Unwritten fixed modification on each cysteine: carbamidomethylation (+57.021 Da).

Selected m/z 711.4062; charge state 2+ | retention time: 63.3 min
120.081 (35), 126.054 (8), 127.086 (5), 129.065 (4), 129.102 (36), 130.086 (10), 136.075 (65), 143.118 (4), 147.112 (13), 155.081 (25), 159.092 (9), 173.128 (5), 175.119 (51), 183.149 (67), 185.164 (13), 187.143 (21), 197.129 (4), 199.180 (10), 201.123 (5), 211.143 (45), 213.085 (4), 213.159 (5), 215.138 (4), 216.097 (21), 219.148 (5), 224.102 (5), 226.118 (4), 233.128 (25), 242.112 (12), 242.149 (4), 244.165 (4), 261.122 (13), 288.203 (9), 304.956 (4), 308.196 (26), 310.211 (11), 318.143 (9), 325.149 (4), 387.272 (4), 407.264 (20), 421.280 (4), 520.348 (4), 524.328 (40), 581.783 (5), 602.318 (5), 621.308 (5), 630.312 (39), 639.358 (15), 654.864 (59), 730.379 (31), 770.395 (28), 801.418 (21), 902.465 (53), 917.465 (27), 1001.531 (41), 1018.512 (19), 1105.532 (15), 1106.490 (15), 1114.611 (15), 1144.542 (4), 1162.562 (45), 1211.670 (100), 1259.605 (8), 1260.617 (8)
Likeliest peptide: LPPIVTAGAAAGLDR
Confidence: near certain, 99%
Not ruled out: none close
Molecular formula: C63H108N18O19
Calculated monoisotopic mass: 1420.8038 Da
Precursor error: -4.2 ppm
Bond coverage: 9 of 14
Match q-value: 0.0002
Precursor neutral mass: 1420.798 Da
Order not shown by the fragments: G8-A9, A10-D14
Fragment matches:
- y1, 175.119
- y6, 602.318
- y8, 730.379
- y9, 801.418
- y10, 902.465
- y11, 1001.531
- y12, 1114.611
- y13, 1211.670
- y14^2, 654.864
- b2, 211.143
- b3, 308.196
- b4, 421.280
- b5, 520.348
- a2, 183.149
- internal AG, 129.065
- internal VT-CO, 173.128
- internal IV-CO, 185.164
- internal VT, 201.123
- internal IV, 213.159
- internal AGL, 242.149
- internal PIV, 310.211
- internal PPIV, 407.264
Apparently also in the isolation window: YPGSTFMDHVLR (2+), giving b2 261.122, y2 288.203, b3 318.143, y3 387.272, y4 524.328, y5 639.358, y6 770.395, y7 917.465, y8 1018.512, y10 1162.562

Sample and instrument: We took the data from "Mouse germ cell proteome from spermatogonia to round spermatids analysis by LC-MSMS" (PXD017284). Origin (species): Mus musculus. Lysis in urea/thiourea/SDS buffer, DTT reduction, IAM alkylation, trypsin digestion; high-pH reversed-phase fractionation into five fractions; Ultimate 3000 nanoLC with Q Exactive HF data-dependent MS/MS. Experimental condition: material: male germ cells; fraction: fraction 4. Proteins were subjected to digestion with trypsin. MS2 spectra: HCD, acquired on Q Exactive HF.